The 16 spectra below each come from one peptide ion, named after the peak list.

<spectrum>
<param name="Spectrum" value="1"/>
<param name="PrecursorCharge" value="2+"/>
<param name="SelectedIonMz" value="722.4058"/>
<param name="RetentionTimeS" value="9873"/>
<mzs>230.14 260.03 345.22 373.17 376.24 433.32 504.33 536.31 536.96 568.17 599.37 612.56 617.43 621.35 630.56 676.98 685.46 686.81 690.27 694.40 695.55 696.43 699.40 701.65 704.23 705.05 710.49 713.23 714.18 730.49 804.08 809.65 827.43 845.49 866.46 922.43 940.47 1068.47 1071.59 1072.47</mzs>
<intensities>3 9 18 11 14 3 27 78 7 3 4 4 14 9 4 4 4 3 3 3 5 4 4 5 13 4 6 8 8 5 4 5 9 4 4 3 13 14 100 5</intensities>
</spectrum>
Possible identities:
1. AMGLPEDLIQK(+229.16), 99%
Molecular formula: C61[13C]4H111N14[15N]O19S
Precursor error: -2.5 ppm
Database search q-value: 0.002
Interpreted peaks:
  1071.59 y7
  536.31 y7++
  504.33 y2
  345.22 a4
  376.24 y1
  617.43 y3
  1068.47 b10
  940.47 b9
  373.17 b4
  827.43 b8
  621.35 y9++
  260.03 b3
  713.23 p-H2O++
  730.49 y4
  1072.47 y7 isotope
  845.49 y5
  686.81 y10++
  922.43 b9-H2O

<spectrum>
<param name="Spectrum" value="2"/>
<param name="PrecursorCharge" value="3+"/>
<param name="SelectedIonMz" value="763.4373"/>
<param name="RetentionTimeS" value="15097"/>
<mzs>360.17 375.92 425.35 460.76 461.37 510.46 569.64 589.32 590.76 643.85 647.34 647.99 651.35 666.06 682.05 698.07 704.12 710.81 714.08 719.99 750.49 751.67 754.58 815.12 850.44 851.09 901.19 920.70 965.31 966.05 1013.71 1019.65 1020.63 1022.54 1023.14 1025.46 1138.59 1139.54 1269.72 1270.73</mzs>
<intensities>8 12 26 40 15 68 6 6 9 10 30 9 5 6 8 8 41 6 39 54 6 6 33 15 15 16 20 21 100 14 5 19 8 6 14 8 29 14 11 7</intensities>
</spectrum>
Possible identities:
1. (+229.16)-LPPNVVAVPDVVQAATGADIL, 90%
Molecular formula: C101[13C]4H175N24[15N]O31
Precursor error: -3.9 ppm
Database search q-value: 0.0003
Termini: one end was not made by the enzyme
Interpreted peaks:
  965.31 b18++
  510.46 b8++
  460.76 b7++
  425.35 b6++
  920.70 b7
  901.19 b16++
  1019.65 b8
  815.12 b14++
  850.44 b15++
  375.92 b5++
  1269.72 y13
  1020.63 b8 isotope
  360.17 y3
  1270.73 y13 isotope
  1022.54 b19++
  666.06 b11++
  589.32 y6
  750.49 b5
  651.35 b4
  1013.71 b19-H2O++

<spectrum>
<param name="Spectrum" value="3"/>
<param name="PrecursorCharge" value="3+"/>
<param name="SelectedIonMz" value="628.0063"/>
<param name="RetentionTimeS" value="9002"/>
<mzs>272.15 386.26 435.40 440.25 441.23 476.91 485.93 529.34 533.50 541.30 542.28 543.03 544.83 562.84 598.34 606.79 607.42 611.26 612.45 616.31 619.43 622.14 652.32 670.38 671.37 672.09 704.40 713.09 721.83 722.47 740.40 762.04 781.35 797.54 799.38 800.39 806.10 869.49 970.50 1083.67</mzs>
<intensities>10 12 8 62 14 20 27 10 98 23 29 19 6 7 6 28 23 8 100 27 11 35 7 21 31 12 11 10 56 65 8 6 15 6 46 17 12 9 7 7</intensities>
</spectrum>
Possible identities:
1. (+229.16)-GVPSGLETLEETPAPR, 99%
Molecular formula: C79[13C]4H137N20[15N]O28
Precursor error: -4.0 ppm
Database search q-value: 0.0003
Termini: one end was not made by the enzyme
Interpreted peaks:
  533.50 b9-H2O++
  440.25 y4
  721.83 b12++
  799.38 y7
  622.14 p-H2O+++
  671.37 b11++
  542.28 b9++
  606.79 b10++
  485.93 b8++
  541.30 y5
  670.38 y6
  476.91 b8-H2O++
  800.39 y7 isotope
  781.35 y7-H2O
  441.23 y4 isotope
  806.10 b14++
  386.26 b2
  619.43 y11-H2O++
  272.15 y2
  713.09 b12-H2O++
  869.49 b7
  740.40 b6
  435.40 b7++
  1083.67 b9
  562.84 y10-H2O++
  970.50 b8
  652.32 y6-H2O

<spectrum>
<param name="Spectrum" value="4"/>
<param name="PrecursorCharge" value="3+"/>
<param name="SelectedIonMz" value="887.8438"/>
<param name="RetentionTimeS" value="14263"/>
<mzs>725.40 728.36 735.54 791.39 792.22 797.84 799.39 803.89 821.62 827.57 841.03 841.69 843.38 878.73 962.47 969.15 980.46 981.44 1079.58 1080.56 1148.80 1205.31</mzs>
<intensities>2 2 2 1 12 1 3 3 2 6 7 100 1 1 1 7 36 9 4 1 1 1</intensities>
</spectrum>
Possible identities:
1. (+229.16)-K(+229.16)GTVLLADNVIVPGTPDFLAY, 90%
Molecular formula: C119[13C]8H203N25[15N]2O34
Precursor error: -3.7 ppm
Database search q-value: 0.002
Termini: one end was not made by the enzyme
Interpreted peaks:
  841.69 b12++
  980.46 y9
  792.22 b11++
  981.44 y9 isotope
  969.15 b15++
  827.57 b4-NH3
  1079.58 y10
  735.54 b10++
  1080.56 y10 isotope

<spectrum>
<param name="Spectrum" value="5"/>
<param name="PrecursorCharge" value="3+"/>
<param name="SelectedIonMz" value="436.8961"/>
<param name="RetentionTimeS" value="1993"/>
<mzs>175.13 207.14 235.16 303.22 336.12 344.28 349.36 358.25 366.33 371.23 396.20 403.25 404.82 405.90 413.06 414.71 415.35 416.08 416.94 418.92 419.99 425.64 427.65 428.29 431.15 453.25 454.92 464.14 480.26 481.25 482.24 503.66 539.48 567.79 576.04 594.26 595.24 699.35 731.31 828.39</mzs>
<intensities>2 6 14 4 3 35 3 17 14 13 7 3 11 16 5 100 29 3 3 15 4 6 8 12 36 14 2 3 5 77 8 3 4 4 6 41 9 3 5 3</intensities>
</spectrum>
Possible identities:
1. (+229.16)-NHPHYQAGR, 99%
Molecular formula: C54[13C]4H86N19[15N]O15
Precursor error: -1.6 ppm
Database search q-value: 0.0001
Termini: one end was not made by the enzyme
Interpreted peaks:
  414.71 y7++
  481.25 b2
  594.26 y5
  344.28 b1
  358.25 b4++
  366.33 y6++
  453.25 a2
  595.24 y5 isotope
  482.24 b2 isotope
  731.31 y6
  303.22 y3
  567.79 b8++
  539.48 b7++
  464.14 b2-NH3
  503.66 b6++
  828.39 y7
  175.13 y1

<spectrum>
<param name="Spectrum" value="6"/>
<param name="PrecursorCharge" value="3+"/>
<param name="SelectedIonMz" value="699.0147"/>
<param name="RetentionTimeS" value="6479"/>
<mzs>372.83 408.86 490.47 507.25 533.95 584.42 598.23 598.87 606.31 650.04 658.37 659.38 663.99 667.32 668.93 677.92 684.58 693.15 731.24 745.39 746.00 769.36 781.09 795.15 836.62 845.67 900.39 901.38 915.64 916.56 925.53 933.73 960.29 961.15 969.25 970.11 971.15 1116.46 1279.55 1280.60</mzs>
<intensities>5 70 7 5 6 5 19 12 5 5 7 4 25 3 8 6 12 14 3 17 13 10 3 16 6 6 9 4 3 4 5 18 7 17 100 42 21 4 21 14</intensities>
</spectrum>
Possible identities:
1. (+229.16)-GGK(+229.16)DYSEMYVTC(+57.02)AR, 99%
Molecular formula: C84[13C]8H145N21[15N]2O28S2
Precursor error: -2.7 ppm
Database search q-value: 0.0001
Termini: one end was not made by the enzyme
Interpreted peaks:
  408.86 b4++
  663.99 b8++
  1279.55 y10
  598.23 b7++
  745.39 b9++
  961.15 b13++
  795.15 b10++
  693.15 p-H2O+++
  1280.60 y10 isotope
  684.58 b3-NH3
  769.36 y6
  900.39 y7
  490.47 b5++
  533.95 b6++
  845.67 b11++
  836.62 b11-H2O++
  507.25 y4
  606.31 y5
  925.53 b12++
  1116.46 y9
  901.38 y7 isotope
  916.56 b12-H2O++

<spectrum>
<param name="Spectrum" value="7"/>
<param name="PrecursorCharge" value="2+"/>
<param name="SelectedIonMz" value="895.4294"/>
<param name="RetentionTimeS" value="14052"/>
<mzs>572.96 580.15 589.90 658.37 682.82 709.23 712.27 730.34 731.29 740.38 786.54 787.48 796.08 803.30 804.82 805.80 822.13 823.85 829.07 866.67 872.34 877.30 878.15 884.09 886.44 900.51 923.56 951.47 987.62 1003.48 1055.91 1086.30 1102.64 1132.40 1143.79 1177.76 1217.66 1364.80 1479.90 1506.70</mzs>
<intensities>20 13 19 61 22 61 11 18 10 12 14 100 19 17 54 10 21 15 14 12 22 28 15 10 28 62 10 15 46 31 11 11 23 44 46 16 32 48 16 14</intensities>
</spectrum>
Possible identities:
1. (+229.16)-LTTIELSDDFDEY, 99%
Molecular formula: C77[13C]4H121N14[15N]O30
Precursor error: -3.7 ppm
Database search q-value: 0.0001
Termini: one end was not made by the enzyme
Interpreted peaks:
  787.48 b5
  900.51 b6
  658.37 b4
  1364.80 b10
  987.62 b7
  1132.40 y9
  1217.66 b9
  1003.48 y8
  886.44 p-H2O++
  1102.64 b8
  872.34 y7-H2O
  803.30 y6
  1479.90 b11

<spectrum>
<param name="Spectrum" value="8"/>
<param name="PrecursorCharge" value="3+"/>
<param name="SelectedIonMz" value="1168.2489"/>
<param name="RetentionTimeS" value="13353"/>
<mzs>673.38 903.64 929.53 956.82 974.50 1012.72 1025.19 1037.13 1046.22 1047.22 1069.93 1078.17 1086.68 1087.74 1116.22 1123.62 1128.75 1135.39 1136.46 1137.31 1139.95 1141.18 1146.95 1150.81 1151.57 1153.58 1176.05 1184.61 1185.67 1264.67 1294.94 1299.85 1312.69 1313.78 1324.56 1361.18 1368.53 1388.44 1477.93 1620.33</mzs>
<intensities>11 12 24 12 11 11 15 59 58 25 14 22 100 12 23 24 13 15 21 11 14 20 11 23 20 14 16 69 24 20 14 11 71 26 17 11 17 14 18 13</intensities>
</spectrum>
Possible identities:
1. (+229.16)-YLM(+15.99)GNNSSEDSFLTANTVQPLAETGLQLSR picked at isotope +1, 90%
Molecular formula: C147[13C]4H242N39[15N]O53S
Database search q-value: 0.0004
Interpreted peaks:
  1086.68 b18-H2O++
  1312.69 y12
  1184.61 y11
  1037.13 b17-H2O++
  1046.22 b17++
  1313.78 y12 isotope
  1185.67 y11 isotope
  929.53 b15-H2O++
  1264.67 b21++
  903.64 y8
  956.82 y18++
  673.38 y6
  974.50 y9

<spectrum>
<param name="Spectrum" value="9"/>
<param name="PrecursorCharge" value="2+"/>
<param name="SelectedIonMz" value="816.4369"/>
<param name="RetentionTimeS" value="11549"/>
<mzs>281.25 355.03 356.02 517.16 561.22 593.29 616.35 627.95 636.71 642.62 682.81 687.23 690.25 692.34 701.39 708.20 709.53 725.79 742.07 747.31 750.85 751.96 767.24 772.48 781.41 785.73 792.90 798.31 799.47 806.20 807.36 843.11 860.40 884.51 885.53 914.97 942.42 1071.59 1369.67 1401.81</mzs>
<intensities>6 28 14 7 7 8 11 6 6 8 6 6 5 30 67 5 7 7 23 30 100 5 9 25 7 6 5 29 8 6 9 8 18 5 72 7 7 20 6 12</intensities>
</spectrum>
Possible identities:
1. (+229.16)-ASAELALGENSEVL, 90%
Molecular formula: C67[13C]4H119N16[15N]O26
Precursor error: -1.5 ppm
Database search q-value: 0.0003
Termini: one end was not made by the enzyme
Interpreted peaks:
  885.53 b7
  701.39 b5
  747.31 y7
  772.48 b6
  1071.59 b9
  860.40 y8
  1401.81 b12
  807.36 p-H2O++
  561.22 y5
  942.42 b8
  690.25 y6

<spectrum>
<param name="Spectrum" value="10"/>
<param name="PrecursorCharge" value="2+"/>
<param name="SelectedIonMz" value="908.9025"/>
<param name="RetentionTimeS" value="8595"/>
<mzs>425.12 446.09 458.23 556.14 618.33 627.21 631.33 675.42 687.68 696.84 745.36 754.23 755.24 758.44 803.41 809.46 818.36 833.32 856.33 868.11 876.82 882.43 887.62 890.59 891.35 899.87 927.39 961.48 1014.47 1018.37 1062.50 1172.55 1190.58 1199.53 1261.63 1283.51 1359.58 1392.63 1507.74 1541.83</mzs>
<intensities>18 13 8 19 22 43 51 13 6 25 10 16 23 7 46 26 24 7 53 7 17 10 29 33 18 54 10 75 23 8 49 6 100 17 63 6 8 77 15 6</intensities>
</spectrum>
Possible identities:
1. (+229.16)-DLC(+57.02)GQSATQAMDQY, 99%
Molecular formula: C71[13C]4H118N19[15N]O28S2
Precursor error: -3.6 ppm
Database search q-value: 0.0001
Termini: one end was not made by the enzyme
Interpreted peaks:
  1190.58 b9
  1392.63 b11
  961.48 b7
  1261.63 b10
  899.87 p-H2O++
  856.33 y7
  1062.50 b8
  803.41 b5
  627.21 y5
  890.59 b6
  1014.47 y9
  755.24 y6
  618.33 b3
  556.14 y4
  425.12 y3
  1199.53 y11
  1507.74 b12
  675.42 b4
  927.39 y8
  458.23 b2
  1359.58 y12
  1172.55 b9-H2O

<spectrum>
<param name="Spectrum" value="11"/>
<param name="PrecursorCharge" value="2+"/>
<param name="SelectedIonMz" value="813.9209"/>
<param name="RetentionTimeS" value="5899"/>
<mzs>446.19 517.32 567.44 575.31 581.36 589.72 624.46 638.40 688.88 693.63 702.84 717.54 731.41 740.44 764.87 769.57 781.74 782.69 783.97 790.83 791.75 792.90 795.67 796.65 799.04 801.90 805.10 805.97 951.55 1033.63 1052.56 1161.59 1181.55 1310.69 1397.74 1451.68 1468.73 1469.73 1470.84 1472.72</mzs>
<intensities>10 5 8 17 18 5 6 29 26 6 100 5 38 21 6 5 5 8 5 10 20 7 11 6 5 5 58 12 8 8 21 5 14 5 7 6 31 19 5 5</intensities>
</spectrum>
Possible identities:
1. (+229.16)-SEETK(+229.16)QNEGF, 99%
Molecular formula: C64[13C]8H113N15[15N]2O25
Precursor error: -1.9 ppm
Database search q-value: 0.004
Termini: one end was not made by the enzyme
Interpreted peaks:
  702.84 b8++
  805.10 p-H2O++
  731.41 b9++
  638.40 b7++
  1052.56 y7
  581.36 b6++
  575.31 b3
  1181.55 y8
  446.19 b2
  951.55 y6
  1033.63 b5
  517.32 b5++
  1310.69 y9
  1161.59 b6

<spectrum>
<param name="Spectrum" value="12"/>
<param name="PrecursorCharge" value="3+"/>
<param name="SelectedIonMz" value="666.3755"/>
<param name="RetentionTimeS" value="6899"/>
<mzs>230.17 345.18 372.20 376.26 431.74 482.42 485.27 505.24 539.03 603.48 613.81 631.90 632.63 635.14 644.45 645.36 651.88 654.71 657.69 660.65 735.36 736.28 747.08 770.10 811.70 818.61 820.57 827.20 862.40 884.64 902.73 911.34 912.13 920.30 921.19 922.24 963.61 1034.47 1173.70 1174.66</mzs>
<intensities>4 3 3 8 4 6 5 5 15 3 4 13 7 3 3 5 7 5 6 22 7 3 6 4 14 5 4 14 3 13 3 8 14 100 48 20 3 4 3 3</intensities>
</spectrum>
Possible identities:
1. (+229.16)-N(+0.98)NFEGEITK(+229.16)EK(+229.16), 90%
2. (+229.16)-NN(+0.98)FEGEITK(+229.16)EK(+229.16), 5%
The site of the modification is ambiguous.
Molecular formula: C80[13C]12H148N17[15N]3O28
Precursor error: -1.9 ppm
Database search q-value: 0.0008
Interpreted peaks (top candidate):
  660.65 p-H2O+++
  539.03 y5++
  811.70 b10++
  827.20 y10++
  631.90 y7++
  376.26 y1
  735.36 b4
  747.08 b9++
  482.42 y4++
  505.24 y2
  770.10 y9++
  431.74 y3++
  1034.47 b7
  603.48 y6++
  345.18 b1
  963.61 y4
  862.40 y3
  736.28 b4 isotope

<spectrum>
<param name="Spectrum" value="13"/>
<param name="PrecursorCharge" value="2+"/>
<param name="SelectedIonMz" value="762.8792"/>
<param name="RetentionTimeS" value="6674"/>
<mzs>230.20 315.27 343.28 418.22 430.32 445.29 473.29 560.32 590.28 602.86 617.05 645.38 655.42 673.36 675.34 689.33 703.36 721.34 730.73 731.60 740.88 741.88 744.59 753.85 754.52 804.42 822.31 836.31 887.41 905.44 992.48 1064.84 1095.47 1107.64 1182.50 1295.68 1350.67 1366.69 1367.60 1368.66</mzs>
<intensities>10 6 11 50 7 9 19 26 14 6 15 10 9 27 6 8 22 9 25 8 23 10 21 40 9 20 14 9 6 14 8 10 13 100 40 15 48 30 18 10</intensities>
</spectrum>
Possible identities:
1. (+229.16)-LSC(+57.02)LTTSDQDR, 99%
Molecular formula: C58[13C]4H106N17[15N]O24S
Precursor error: -0.9 ppm
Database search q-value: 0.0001
Termini: one end was not made by the enzyme
Interpreted peaks:
  1107.64 b8
  418.22 y3
  1350.67 b10
  1182.50 y10
  753.85 p-H2O++
  703.36 b4
  804.42 b5
  905.44 b6
  822.31 y7
  590.28 b3
  1095.47 y9
  343.28 b1
  721.34 y6
  992.48 b7
  430.32 b2
  887.41 b6-H2O
  315.27 a1
  675.34 a4

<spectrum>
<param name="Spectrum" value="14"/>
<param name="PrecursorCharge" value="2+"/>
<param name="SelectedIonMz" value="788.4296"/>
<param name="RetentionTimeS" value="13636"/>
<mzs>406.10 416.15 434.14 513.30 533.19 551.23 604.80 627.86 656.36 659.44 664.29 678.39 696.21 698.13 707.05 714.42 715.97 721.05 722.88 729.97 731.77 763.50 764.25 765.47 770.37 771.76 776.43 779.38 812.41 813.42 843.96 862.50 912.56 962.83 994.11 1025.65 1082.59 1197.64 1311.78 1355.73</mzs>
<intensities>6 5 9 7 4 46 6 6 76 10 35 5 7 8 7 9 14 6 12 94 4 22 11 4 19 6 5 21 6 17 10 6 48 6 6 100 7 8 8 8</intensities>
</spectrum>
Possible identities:
1. (+229.16)-LNAGEVVIGDGGFV, 99%
Molecular formula: C68[13C]4H115N16[15N]O22
Precursor error: -3.8 ppm
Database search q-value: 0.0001
Termini: one end was not made by the enzyme
Interpreted peaks:
  1025.65 b8
  912.56 b7
  551.23 y6
  664.29 y7
  763.50 y8
  779.38 p-H2O++
  813.42 b6
  714.42 b5
  1311.78 b12
  1197.64 b10
  1082.59 b9
  862.50 y9
  533.19 y6-H2O

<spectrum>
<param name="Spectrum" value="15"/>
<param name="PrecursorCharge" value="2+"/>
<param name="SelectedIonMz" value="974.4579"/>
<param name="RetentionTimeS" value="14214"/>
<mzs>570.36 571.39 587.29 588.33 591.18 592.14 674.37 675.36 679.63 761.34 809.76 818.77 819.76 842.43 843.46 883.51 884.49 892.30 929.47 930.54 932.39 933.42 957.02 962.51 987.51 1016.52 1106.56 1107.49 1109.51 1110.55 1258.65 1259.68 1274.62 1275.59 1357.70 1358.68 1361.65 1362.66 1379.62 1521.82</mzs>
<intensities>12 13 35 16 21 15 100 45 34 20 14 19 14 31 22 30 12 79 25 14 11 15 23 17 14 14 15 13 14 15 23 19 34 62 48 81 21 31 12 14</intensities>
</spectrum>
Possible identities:
1. (+229.16)-DELSPASSGNAVYDFF, 99%
Molecular formula: C85[13C]4H127N18[15N]O30
Precursor error: -4.5 ppm
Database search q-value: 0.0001
Termini: one end was not made by the enzyme
Interpreted peaks:
  674.37 b4
  1357.70 b12
  675.36 b4 isotope
  587.29 b3
  1274.62 y12
  842.43 b6
  929.47 b7
  1258.65 b11
  843.46 b6 isotope
  591.18 y4
  1361.65 y13
  761.34 y6
  1259.68 b11 isotope
  588.33 b3 isotope
  1106.56 y10
  1016.52 b8
  930.54 b7 isotope
  932.39 y8

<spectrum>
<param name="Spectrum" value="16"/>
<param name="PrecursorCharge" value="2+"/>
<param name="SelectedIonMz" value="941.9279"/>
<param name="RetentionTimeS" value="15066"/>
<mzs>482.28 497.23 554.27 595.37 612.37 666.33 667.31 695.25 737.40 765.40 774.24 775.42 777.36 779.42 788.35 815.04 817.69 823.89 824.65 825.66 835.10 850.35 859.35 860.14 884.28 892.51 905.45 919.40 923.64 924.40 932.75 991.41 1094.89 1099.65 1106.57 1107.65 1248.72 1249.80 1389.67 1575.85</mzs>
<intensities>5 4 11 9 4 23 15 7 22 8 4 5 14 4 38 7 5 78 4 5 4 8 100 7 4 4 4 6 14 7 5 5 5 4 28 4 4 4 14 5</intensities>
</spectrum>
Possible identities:
1. (+229.16)-MTPTDDTDPWWAAF, 90%
Molecular formula: C84[13C]4H120N17[15N]O26S
Precursor error: -1.8 ppm
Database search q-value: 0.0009
Termini: one end was not made by the enzyme
Interpreted peaks:
  1106.57 b8
  1389.67 b10
  777.36 y6
  775.42 b5
  1575.85 b11
  991.41 b7
  892.51 y7
  1107.65 b8 isotope

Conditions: The biological source of the sample is Rattus norvegicus. Liver homogenised, or plasma depleted of six abundant proteins; SDS denaturation, TCEP/iodoacetamide, acetone precipitation, trypsin/LysC digest, TMT labelling, high-pH reversed-phase fractionation into 8 fractions; nanoLC C18 75 cm, Orbitrap Fusion Lumos SPS-MS3. Recorded for this sample: strain: Han Wistar (RjHan:WI); time: 12 weeks on diet; diet: CDAA and CSAA animals mixed in one TMT plex. Enzyme: trypsin. Peptides were fragmented with CID and the spectra were recorded on Orbitrap Fusion Lumos. Low-resolution MS/MS; allow 0.5 m/z on fragment masses.